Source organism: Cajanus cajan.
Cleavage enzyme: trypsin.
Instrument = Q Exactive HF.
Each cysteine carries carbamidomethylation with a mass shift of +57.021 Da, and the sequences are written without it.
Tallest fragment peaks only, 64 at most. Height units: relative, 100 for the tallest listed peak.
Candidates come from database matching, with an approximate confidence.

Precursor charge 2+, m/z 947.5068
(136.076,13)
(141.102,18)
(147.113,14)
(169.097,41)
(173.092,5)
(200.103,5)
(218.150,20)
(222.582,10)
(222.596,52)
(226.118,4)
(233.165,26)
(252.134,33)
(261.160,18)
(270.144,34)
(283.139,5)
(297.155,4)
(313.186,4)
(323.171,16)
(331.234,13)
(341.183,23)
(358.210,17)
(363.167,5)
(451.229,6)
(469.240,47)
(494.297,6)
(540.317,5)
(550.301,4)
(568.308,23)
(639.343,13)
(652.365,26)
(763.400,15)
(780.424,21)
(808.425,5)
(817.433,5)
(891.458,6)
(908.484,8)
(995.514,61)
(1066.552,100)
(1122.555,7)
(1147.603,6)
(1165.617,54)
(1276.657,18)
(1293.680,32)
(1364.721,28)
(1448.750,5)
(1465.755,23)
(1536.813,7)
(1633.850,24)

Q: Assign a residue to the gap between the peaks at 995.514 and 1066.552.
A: The two peaks differ by 71.038; this matches alanine (A), residue mass 71.037.

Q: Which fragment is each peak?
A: 147.11 (y1), 218.15 (y2), 331.23 (y3), 494.30 (y4), 652.37 (y6), 780.42 (y7), 908.48 (y8), 995.51 (y9), 1066.55 (y10), 1165.62 (y11), 1293.68 (y12), 1364.72 (y13), 1465.76 (y14), 1536.81 (y15), 1633.85 (y16), 817.43 (y16^2), 261.16 (b2), 358.21 (b3), 763.40 (y7-NH3), 891.46 (y8-NH3), 1147.60 (y11-H2O), 1276.66 (y12-NH3), 1448.75 (y14-NH3), 808.43 (y16-H2O^2), 233.17 (a2), 141.10 (internal-PA-CO), 169.10 (internal-PA), 173.09 (internal-AT), 200.10 (internal-AQ), 252.13 (internal-PAT-H2O), 270.14 (internal-PAT), 341.18 (internal-PATA), 469.24 (internal-PATAQ), 568.31 (internal-PATAQV), 136.08 (Y immonium)

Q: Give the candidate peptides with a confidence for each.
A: FLPATAQVASQQGTYLAK (high, 99%)